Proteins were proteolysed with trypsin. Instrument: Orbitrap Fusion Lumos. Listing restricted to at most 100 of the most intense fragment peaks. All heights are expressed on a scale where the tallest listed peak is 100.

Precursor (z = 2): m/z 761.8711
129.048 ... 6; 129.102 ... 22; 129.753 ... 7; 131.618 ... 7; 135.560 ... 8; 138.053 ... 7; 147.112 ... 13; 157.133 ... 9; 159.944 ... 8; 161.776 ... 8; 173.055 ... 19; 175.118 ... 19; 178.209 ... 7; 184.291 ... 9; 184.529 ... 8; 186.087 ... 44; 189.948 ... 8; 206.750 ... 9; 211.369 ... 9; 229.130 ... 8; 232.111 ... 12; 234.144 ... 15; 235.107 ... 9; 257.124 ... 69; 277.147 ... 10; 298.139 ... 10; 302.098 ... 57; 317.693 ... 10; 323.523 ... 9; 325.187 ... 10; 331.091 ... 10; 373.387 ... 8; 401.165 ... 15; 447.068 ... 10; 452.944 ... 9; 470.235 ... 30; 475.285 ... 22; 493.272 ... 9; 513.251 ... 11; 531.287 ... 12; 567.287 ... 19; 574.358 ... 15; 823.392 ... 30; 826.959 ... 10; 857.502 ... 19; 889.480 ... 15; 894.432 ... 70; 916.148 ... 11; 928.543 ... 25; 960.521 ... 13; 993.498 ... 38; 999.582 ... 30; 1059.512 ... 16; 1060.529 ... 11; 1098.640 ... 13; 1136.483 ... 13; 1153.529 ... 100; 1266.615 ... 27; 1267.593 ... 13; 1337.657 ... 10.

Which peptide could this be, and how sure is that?
ANAIC[Carbamidomethyl]VAYENLER (confidence 0.99)

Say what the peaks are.
ion	m/z
y1	175.12
y4	531.29
y6	823.39
y7	894.43
y8	993.50
y9	1153.53
y10	1266.62
y11	1337.66
b2	186.09
b3	257.12
a3	229.13
internal AY	235.11

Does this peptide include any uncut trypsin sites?
None present.

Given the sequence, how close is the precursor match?
With a calculated m/z of 761.8696, the error comes to +2.0 ppm.

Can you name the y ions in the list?
y1, y4, y6, y7, y8, y9, y10 and y11.